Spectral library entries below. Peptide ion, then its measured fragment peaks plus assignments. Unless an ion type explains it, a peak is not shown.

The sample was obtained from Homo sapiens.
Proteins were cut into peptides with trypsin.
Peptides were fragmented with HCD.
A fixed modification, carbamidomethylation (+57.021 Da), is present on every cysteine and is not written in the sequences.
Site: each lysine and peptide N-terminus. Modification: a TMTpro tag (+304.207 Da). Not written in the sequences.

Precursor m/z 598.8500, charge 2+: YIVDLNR
[112.0866, 9] "immonium R-17"
[158.0920, 13] "y1-17"
[175.1185, 74] "y1"
[272.1349, 19] "y2-17"
[289.1613, 5] "y2"
[305.2144, 18] "cleaved tag"
[328.1856, 7] "internal IVD"
[385.2185, 11] "y3-17"
[402.2449, 100] "y3"
[440.2821, 7] "a1"
[468.2773, 24] "b1"
[500.2456, 6] "y4-17"
[517.2740, 9] "y4"
[581.3608, 26] "b2"
[616.3377, 6] "y5"
[680.4276, 8] "b3"
[729.4232, 11] "y6"
[795.4556, 46] "b4"
Probability: 0.99

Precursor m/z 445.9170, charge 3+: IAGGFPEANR
[112.0870, 6] "immonium R-17"
[120.0807, 6] "immonium F"
[158.0921, 13] "y1-17"
[175.1187, 29] "y1"
[186.0872, 4] "internal AN"
[199.1074, 16] "internal PE-28"
[227.1022, 18] "internal PE"
[272.1350, 10] "y2-17"
[289.1616, 5] "y2"
[293.6504, 32] "y5^2+"
[298.1394, 8] "internal PEA"
[305.2154, 15] "cleaved tag"
[343.1717, 7] "y3-17"
[360.1986, 44] "y3"
[412.1817, 4] "internal PEAN"
[471.2300, 14] "y4-18"
[472.2108, 4] "y4-17"
[489.2407, 58] "y4"
[568.2812, 3] "y5-18"
[569.2665, 12] "y5-17"
[586.2926, 100] "y5"
[750.4478, 4] "b5"
Probability: 0.99